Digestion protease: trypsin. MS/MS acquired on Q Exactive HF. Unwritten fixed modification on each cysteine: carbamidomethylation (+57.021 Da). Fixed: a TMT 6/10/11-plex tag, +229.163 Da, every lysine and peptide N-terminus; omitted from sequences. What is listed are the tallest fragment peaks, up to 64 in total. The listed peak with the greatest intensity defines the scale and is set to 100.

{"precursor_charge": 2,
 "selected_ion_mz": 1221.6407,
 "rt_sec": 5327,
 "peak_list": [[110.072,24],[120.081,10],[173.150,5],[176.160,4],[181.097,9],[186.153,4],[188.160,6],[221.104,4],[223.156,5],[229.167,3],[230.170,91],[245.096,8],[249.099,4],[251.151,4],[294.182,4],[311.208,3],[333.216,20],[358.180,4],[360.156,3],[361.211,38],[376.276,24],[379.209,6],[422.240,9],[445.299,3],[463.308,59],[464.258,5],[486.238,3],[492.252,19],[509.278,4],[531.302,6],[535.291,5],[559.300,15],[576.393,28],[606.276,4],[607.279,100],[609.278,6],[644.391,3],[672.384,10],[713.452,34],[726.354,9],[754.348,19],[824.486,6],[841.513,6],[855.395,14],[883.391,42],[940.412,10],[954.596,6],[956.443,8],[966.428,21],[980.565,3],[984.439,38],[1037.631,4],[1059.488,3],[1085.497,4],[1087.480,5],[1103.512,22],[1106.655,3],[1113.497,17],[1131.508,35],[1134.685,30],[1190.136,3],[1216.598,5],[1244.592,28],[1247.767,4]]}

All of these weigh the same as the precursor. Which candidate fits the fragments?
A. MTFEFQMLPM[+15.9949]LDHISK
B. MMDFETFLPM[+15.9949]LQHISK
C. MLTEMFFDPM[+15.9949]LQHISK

B, i.e. MMDFETFLPM[+15.9949]LQHISK. Series b and y, matched ions: 5 for A, 14 for B and 8 for C.

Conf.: high, 99%
Fragment annotation:
- 376.276: y1
- 463.308: y2
- 576.393: y3
- 713.452: y4
- 841.513: y5
- 954.596: y6
- 361.211: b1
- 492.252: b2
- 607.279: b3
- 754.348: b4
- 883.391: b5
- 984.439: b6
- 1131.508: b7
- 1244.592: b8
- 445.299: y2-H2O
- 824.486: y5-NH3
- 1037.631: y7-CH4SO
- 1134.685: y8-CH4SO
- 1247.767: y9-CH4SO
- 966.428: b6-H2O
- 1113.497: b7-H2O
- 333.216: a1
- 464.258: a2
- 726.354: a4
- 855.395: a5
- 956.443: a6
- 1103.512: a7
- 1216.598: a8
- 223.156: int. HI-CO
- 245.096: int. PM[+15.9949]
- 251.151: int. HI
- 358.180: int. LPM[+15.9949]
- 379.209: int. LQH
- 486.238: int. PM[+15.9949]LQ
- 110.072: H immonium
- 120.081: F immonium
- 230.170: tag ion